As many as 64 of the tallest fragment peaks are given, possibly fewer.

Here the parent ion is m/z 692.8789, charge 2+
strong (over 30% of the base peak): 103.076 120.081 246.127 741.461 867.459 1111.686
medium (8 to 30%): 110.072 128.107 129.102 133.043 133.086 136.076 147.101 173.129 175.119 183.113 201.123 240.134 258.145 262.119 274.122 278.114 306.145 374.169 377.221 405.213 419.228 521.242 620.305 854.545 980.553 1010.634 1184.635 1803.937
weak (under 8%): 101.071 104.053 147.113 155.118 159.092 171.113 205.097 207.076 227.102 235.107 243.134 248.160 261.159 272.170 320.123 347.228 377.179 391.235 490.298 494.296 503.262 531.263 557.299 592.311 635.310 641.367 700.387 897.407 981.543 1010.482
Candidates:
1) VTGFLPEFFVTK (prob. 99%)
Mods: none | Bond coverage: 9 of 11 | Observed mass: 1383.743 Da | Order taken from the database: V1-T2, P6-E7
Assigned peaks:
imm F 120.08
y1-H2O 129.10
y1 147.11
a2 173.13
b2-H2O 183.11
b2 201.12
b3-H2O 240.13
y2 248.16
b3 258.15
internal-TGF 306.15
y3 347.23
internal-PEF 374.17
a4 377.22
b4 405.21
internal-TGFL 419.23
y4 494.30
internal-PEFF 521.24
internal-PEFFV 620.31
y5 641.37
y7 867.46
y8 980.55
y10 1184.64

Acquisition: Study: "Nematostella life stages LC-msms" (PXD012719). organism=Nematostella vectensis. Cleaved with trypsin. Which instrument? Q Exactive. Processing: isotope clusters collapsed and converted to charge 1; other peaks left as measured.